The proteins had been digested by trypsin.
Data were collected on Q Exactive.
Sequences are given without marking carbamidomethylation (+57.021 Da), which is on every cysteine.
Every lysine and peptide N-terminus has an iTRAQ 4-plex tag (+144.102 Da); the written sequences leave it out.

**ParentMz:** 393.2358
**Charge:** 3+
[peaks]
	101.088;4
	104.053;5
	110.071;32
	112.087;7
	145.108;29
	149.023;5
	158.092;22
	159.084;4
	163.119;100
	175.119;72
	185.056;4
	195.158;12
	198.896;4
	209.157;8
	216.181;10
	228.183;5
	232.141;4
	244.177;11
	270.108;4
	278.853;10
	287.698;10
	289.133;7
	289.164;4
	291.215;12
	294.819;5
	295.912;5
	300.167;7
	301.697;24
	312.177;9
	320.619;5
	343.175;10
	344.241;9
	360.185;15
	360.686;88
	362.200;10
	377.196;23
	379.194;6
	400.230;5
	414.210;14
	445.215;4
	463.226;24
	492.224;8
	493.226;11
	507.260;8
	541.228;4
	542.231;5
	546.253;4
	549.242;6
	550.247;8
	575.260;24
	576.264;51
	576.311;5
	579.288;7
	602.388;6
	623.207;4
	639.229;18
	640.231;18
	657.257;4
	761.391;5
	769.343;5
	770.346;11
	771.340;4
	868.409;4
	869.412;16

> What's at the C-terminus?
The residue is arginine (R).

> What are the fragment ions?
y1+ +R = 175.119, y2+ +G = 232.141, y5+ +GSS = 463.226, y6+ +I = 576.311, y8+ +AN = 761.391, b1++ +K = 209.157, b3+ +AN = 602.388, b3++ = 301.697, y1-NH3+ = 158.092, y5-H2O+ = 445.215, imm R-NH3 = 112.087, tag ion = 145.108

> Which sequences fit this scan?
KANIGSSGR, probability 0.99

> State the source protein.
Cilia and flagella associated protein 92 (Cfap92, A0A571BDQ7), residues 1086 to 1094.